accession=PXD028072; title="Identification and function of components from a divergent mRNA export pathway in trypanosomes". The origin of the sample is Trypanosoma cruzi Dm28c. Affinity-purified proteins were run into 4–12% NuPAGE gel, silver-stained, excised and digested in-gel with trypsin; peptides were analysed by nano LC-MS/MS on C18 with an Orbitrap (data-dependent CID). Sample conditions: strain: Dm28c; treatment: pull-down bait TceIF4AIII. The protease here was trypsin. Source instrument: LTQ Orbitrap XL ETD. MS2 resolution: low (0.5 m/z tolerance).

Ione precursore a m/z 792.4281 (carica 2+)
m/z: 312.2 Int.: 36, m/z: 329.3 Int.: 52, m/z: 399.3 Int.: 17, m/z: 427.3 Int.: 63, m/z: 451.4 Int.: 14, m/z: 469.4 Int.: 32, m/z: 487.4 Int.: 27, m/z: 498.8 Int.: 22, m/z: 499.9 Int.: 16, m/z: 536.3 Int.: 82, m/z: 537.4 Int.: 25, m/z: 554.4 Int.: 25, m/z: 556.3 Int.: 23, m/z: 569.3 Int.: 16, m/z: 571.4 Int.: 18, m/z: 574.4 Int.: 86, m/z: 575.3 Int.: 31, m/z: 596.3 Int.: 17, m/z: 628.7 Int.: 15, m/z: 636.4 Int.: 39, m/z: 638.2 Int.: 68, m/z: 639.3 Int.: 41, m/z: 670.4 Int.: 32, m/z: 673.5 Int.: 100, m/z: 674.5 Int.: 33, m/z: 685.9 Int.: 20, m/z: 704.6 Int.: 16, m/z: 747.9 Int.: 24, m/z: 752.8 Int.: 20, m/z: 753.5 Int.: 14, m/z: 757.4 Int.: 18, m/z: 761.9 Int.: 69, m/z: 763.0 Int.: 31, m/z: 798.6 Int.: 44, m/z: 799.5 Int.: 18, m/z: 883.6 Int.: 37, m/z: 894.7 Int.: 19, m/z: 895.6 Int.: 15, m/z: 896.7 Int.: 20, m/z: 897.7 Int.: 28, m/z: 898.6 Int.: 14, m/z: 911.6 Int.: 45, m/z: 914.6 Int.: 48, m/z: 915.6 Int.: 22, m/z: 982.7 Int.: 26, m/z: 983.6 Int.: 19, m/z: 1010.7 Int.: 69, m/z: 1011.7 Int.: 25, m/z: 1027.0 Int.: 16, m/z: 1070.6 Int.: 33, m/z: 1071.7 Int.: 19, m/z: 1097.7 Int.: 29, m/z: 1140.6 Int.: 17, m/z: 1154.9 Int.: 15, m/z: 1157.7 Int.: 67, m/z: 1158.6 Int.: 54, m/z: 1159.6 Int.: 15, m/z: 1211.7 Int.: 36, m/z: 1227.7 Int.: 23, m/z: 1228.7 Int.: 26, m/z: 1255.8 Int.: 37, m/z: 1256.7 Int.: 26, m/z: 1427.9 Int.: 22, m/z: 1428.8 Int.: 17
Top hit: [+27.9949]-RLESGVQIVSGTPGR - toss-up
Observed mass: 1582.842 Da
Fragment annotation: y3 329.3; a3 399.3; b3 427.3; y5 487.4; b5-NH3 554.4; y6-H2O 556.3; b5 571.4; y6 574.4; y6 isotope 575.3; b6 670.4; y7 673.5; y7 isotope 674.5; b7 798.6; b7 isotope 799.5; b8 911.6; y9 914.6; y9 isotope 915.6; b9 1010.7; b9 isotope 1011.7; y11 1070.6; y11 isotope 1071.7; b10 1097.7; y12-NH3 1140.6; y12 1157.7; y12 isotope 1158.6; b12 1255.8; b12 isotope 1256.7